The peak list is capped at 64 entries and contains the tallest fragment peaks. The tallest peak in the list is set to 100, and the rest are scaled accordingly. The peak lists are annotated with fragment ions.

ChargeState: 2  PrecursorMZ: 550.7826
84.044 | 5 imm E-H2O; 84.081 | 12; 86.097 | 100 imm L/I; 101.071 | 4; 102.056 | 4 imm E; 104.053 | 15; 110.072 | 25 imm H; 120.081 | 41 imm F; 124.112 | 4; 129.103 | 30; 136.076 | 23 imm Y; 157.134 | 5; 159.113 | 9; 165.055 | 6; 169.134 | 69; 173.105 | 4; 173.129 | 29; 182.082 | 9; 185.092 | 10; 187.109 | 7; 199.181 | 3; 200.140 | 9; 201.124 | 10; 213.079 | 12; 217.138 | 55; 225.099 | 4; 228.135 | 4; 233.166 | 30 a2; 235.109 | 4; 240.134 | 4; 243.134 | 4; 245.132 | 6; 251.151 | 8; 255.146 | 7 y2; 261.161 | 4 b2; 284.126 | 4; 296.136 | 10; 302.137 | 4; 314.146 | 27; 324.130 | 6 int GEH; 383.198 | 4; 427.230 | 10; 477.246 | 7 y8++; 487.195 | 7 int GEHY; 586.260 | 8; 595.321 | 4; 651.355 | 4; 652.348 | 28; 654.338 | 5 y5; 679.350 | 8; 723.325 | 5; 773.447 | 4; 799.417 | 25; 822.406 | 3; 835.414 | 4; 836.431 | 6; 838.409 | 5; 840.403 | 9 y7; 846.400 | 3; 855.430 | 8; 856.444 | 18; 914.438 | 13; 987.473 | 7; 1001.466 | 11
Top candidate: FIGEHYVHV, 90%
PTMs: none
Formula: C53H73N13O13
Calculated mass: 1099.5451 Da
Error: +5.1 ppm
Bonds covered: 4 of 8
Taxon: Homo sapiens

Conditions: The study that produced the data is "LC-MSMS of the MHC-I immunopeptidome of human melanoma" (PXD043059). The biological material was derived from Homo sapiens. Recorded for this sample: extract: MHC class I immunoprecipitated peptides. The analysis was done without digesting the sample with a protease. Analysis was carried out on orbitrap.